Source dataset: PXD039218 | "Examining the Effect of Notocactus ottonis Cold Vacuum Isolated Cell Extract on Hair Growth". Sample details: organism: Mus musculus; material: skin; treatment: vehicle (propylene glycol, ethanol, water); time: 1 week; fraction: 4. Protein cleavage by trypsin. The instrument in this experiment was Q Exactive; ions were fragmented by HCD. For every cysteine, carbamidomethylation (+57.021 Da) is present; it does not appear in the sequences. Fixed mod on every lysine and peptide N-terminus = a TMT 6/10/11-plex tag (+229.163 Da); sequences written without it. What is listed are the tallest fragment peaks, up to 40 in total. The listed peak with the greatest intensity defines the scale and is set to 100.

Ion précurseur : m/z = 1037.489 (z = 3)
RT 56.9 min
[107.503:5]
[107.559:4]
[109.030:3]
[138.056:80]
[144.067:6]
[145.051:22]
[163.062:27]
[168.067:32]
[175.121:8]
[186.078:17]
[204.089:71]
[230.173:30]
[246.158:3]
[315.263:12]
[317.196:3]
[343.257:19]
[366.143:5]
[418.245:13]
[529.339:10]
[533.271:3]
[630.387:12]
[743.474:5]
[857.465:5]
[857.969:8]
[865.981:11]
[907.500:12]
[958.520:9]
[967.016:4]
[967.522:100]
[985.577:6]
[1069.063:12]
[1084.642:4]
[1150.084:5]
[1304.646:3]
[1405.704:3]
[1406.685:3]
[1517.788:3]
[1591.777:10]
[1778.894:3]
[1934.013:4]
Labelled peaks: y_1 +R (175.121) | y_2 +A (246.158) | y_3 +A (317.196) | y_4 +T (418.245) | y_5 +D (533.271) | b_1 +I (343.257) | b_2 +W (529.339) | b_3 +T (630.387) | b_4 +L (743.474) | b_6 +NQ (985.577) | b_7 +V (1084.642) | a_1 (315.263) | HexNAc fragment (138.056) | HexNAc fragment (144.067) | HexNAc-2H2O (168.067) | HexNAc-H2O (186.078) | HexNAc (204.089) | HexHexNAc (366.143) | Y0 2+ (865.981) | Y1 2+ (967.522) | Y2 2+ (1069.063) | Y3 2+ (1150.084) | cleaved tag (230.173)
Candidate: IWTLNQVNDTAAR, glycosylated (about 1379 Da of glycan, composition uncertain), taking the precursor as the M+1 isotope peak (good, 90%)
Measured neutral mass: 3109.445 Da